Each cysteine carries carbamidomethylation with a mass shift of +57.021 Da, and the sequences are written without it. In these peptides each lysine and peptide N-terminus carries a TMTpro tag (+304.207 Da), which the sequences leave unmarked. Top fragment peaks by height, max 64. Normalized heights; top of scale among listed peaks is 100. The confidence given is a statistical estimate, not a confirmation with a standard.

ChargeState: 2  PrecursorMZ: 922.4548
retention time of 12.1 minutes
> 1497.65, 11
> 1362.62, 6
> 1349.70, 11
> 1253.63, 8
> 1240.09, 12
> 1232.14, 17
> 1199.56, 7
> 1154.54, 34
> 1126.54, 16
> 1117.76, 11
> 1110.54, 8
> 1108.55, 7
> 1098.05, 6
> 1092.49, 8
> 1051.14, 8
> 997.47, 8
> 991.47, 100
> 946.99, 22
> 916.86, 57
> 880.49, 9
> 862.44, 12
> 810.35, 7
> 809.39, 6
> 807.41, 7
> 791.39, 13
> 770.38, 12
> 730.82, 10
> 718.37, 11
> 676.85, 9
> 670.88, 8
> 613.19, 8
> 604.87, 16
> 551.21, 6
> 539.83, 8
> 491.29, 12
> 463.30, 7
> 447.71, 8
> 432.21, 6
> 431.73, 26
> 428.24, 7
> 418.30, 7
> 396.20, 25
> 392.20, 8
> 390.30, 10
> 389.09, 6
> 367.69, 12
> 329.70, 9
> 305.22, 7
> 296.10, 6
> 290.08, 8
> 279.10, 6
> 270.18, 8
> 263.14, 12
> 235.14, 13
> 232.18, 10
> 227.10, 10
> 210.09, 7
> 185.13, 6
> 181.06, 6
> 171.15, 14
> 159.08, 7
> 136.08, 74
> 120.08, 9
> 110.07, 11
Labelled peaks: 1110.54 y11, 491.29 b1 +W, 791.39 b5, 862.44 b6 +A, 991.47 b7 +E, 1154.54 b8 +Y, 1253.63 b9 +V, 463.30 a1, 1126.54 a8, 136.08 Y immonium
Best candidate: WGDAGAEYVVESTGV (high, 99%)
Modifications: only the fixed ones
Molecular formula: C76[13C]7H123N17[15N]2O28
Mass error: -0.5 ppm
Share of listed intensity explained: 33%
Backbone bonds with an ion: 7 of 14
Protein: Glyceraldehyde-3-phosphate dehydrogenase (GAPDH, P04406)
Location: 87-101
Measured neutral mass: 1842.895 Da
Specificity: one end was not made by the enzyme

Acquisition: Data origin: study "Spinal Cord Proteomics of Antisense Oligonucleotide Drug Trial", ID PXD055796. The sample analysed here came from Homo sapiens. Sample conditions: run type: fraction series; material: spinal cord tissue; extract: high-pH reversed-phase peptide fraction; fraction: 49. The protease here was trypsin. Precursors were fragmented using HCD; instrument: Orbitrap Astral.